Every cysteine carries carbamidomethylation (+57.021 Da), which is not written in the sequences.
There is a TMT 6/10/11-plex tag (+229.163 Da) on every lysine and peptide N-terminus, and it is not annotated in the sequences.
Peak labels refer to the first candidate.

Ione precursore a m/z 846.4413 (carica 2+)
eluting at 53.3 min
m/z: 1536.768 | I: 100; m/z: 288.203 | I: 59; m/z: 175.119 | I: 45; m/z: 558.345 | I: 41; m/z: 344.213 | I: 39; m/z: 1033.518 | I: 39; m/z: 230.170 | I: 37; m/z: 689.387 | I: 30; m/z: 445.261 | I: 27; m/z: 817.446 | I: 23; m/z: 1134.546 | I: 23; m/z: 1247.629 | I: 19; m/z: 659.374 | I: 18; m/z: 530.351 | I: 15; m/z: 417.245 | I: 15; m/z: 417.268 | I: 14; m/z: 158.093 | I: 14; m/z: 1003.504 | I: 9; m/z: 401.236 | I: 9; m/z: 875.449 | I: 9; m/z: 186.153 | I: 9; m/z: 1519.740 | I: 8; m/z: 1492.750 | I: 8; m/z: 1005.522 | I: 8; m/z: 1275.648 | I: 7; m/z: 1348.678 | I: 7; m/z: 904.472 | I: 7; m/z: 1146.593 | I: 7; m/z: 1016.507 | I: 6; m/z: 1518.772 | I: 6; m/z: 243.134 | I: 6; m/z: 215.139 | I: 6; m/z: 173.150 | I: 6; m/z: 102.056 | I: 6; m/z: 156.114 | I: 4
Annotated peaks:
y1	175.119
y2	288.203
y3	417.245
y5	659.374
y7	875.449
y8	1003.504
y9	1134.546
y10	1247.629
y11	1348.678
b1	344.213
b2	445.261
b3	558.345
b4	689.387
b5	817.446
b6	904.472
b7	1033.518
b8	1146.593
b9	1275.648
y1-NH3	158.093
a2	417.268
a3	530.351
a7	1005.522
int. TL	215.139
int. EI	243.134
imm E	102.056
whole tag	230.170
Match: NTLMQSEIEELR
Reliability: high
Calculated mass: 1690.8763 Da
Bonds covered: 11 of 11
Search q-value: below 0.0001
Precursor neutral mass: 1690.868 Da

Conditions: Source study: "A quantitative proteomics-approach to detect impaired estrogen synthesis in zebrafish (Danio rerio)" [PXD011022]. The material is from Danio rerio. Conditions of this sample: material: testis; time: 21 days exposure. Enzyme used for proteolysis: trypsin. The spectra were recorded on Q Exactive.